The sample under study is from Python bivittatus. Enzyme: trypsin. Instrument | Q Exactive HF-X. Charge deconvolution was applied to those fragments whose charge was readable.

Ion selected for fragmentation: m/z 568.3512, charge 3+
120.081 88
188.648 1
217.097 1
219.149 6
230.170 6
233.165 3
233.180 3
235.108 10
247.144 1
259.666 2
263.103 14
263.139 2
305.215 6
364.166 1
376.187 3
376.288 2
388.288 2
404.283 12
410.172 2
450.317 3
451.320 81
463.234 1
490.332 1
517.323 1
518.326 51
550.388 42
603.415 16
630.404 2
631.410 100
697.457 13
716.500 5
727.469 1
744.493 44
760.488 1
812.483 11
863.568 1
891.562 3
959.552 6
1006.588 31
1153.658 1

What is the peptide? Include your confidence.
[TMTpro]-VNLLFDFVK[TMTpro]
Certainty: 0.99

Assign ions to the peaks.
120.081 immonium F | 219.149 internal FV-CO | 235.108 internal FD-CO | 247.144 internal FV | 263.103 internal FD | 305.215 cleaved tag | 376.187 internal LFD | 376.288 a1 | 404.283 b1 | 410.172 internal FDF | 451.320 y1 | 490.332 a2 | 518.326 b2 | 550.388 y2 | 603.415 a3 | 631.410 b3 | 697.457 y3 | 716.500 a4 | 727.469 b4-NH3 | 744.493 b4 | 812.483 y4 | 863.568 a5 | 891.562 b5 | 959.552 y5 | 1006.588 b6 | 1153.658 b7